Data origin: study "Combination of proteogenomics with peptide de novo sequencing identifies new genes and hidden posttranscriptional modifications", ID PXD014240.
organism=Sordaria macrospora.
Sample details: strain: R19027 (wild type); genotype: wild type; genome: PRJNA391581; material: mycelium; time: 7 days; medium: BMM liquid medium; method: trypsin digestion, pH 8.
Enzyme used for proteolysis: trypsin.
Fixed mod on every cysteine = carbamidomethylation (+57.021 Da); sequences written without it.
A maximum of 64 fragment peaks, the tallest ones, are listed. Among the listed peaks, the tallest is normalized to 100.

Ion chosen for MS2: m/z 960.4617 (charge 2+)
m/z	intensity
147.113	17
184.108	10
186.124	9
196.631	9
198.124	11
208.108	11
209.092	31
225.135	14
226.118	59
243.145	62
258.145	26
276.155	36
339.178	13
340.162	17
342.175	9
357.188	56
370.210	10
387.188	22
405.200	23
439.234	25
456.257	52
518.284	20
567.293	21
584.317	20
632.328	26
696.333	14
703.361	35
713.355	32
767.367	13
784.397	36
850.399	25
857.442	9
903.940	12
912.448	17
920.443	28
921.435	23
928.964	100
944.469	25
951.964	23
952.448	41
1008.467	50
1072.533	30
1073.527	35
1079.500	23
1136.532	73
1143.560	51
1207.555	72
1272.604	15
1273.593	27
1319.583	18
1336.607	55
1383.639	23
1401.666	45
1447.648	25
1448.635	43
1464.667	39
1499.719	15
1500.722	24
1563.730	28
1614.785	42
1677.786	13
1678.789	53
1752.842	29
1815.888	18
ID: NKNVQEAGASAM(+15.99)ANLEEK
Estimated confidence: 99%
PTMs: oxidation on M12; Chemical formula: C77H130N24O31S; Calculated monoisotopic mass: 1918.9055 Da; Cleavages seen: 16 of 17; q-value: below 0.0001; Organism: Sordaria macrospora; Neutral mass: 1918.909 Da; Stretches of unproven order: N1-K2
Peaks accounted for: y1 +K = 147.113; y2 +E = 276.155; y3 +E = 405.200; y4 +L = 518.284; y5 +N = 632.328; y6 +A = 703.361; y7 +M(+15.99) = 850.399; y8 +A = 921.435; y9 +S = 1008.467; y10 +A = 1079.500; y11 +G = 1136.532; y12 +A = 1207.555; y13 +E = 1336.607; y14 +Q = 1464.667; y15 +V = 1563.730; y16 +N = 1677.786; b2 +NK = 243.145; b3 +N = 357.188; b4 +V = 456.257; b5 +Q = 584.317; b6 +E = 713.355; b7 +A = 784.397; b9 +GA = 912.448; y2-H2O = 258.145; y3-H2O = 387.188; y8-CH4SO = 857.442; y9-CH4SO = 944.469; y11-CH4SO = 1072.533; y12-CH4SO = 1143.560; y13-CH4SO = 1272.604; y13-NH3 = 1319.583; y14-NH3 = 1447.648; b2-H2O = 225.135; b2-NH3 = 226.118; b3-H2O = 339.178; b3-NH3 = 340.162; b4-NH3 = 439.234; b5-NH3 = 567.293; b6-NH3 = 696.333; b7-NH3 = 767.367; NVQ internal = 342.175; y11-CH4SO iso1 = 1073.527